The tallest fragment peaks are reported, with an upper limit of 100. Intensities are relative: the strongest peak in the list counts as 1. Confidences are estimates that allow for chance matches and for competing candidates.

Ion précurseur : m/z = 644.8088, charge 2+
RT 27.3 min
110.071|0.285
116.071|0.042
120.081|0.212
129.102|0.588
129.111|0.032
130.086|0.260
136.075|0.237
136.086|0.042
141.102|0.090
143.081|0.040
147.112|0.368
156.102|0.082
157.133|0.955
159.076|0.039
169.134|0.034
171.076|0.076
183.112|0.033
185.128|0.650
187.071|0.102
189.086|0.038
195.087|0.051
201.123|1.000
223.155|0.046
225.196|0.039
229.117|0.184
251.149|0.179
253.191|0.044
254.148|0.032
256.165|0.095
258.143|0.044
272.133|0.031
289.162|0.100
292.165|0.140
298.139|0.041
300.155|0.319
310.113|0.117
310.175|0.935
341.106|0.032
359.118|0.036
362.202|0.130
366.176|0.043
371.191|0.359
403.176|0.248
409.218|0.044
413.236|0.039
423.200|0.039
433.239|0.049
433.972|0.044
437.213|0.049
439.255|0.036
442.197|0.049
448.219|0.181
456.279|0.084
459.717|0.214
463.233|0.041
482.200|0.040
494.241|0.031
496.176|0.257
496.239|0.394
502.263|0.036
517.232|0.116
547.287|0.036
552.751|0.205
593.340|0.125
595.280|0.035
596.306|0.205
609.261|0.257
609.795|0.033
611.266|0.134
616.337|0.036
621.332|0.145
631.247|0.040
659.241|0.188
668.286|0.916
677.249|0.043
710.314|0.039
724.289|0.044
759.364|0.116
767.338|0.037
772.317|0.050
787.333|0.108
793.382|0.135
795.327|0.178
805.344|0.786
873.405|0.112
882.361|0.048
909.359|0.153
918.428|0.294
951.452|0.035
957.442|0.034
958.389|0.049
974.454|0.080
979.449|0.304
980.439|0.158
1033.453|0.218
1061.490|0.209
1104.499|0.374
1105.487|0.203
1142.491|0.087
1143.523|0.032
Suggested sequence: ALADLHGDGEYK
Match confidence: 99%
Calculated monoisotopic mass: 1287.6095 Da; Cleavages seen: 9 of 11; From protein: BBSome complex member BBS1 (BBS1, Q8NFJ9); Organism: Homo sapiens; Residues the ladder does not order: A1-L2, G9-E10
Fragment matches:
110.071: imm. H
129.102: y1-18
130.086: y1-17
136.075: imm. Y
147.112: y1
157.133: a2
159.076: int. AD-28
185.128: b2
187.071: int. AD
195.087: int. HG
201.123: int. DL-28
223.155: int. LH-28
229.117: int. DL
251.149: int. LH
256.165: b3
292.165: y2-18
300.155: int. LAD
310.113: int. HGD
310.175: y2
359.118: int. GDGE
366.176: int. DLH
371.191: b4
403.176: y7^2+
413.236: int. LADL
423.200: int. DLHG
437.213: int. ADLH
459.717: y8^2+
496.239: y4
517.232: y9^2+
552.751: y10^2+
593.340: a6
611.266: y5
621.332: b6
668.286: y6
787.333: y7-18
793.382: b8
805.344: y7
918.428: y8
951.452: a10
979.449: b10
1033.453: y9
1104.499: y10

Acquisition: The sample under study is from Homo sapiens. Fragment ions were generated by HCD.